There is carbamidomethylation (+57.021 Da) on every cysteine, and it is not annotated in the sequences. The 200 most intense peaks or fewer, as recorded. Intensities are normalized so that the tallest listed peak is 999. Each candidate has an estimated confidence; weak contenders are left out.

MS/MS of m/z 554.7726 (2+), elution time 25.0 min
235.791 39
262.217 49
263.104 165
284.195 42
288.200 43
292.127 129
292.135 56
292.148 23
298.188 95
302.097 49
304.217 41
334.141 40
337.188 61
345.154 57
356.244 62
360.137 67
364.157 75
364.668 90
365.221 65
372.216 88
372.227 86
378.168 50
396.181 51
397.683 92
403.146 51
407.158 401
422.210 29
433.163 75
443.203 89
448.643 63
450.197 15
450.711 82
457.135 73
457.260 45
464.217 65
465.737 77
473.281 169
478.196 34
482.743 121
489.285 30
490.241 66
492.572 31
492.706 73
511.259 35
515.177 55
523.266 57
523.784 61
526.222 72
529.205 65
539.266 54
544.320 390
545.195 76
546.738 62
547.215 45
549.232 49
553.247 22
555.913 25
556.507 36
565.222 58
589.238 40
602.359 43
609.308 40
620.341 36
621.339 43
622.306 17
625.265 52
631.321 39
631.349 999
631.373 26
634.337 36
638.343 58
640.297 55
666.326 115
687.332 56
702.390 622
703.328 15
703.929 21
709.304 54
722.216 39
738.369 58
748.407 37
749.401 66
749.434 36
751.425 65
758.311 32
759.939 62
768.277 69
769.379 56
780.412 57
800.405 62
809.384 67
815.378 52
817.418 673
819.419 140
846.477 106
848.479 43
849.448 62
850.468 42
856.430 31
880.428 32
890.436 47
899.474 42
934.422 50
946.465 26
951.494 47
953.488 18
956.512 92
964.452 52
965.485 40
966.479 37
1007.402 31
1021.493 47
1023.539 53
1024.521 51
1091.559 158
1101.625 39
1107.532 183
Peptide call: SGFDASAANLR [0.50] or SGFDASAANIR [0.50]
The I/L forms fit the peaks equally well.
Precursor neutral mass: 1107.531 Da
Peak identities, assuming the first: 631.35 y(6), 817.42 y(8), 702.39 y(7), 407.16 b(4), 544.32 y(5), 473.28 y(4), 292.13 b(3), 482.74 y(9)++, 800.41 y(8)-NH3, 565.22 b(6), 934.42 b(10), 1021.49 y(10), 547.22 b(6)-H2O, 288.20 y(2), 511.26 y(10)++, 478.20 b(5), 946.47 y(9)-H2O, 450.20 a(5)

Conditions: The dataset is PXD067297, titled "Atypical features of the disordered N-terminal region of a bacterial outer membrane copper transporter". Species: Caulobacter vibrioides NA1000. The sample: strain: NA1000; medium: PYE. Enzyme: trypsin. Measurements were performed with timsTOF Pro as the instrument.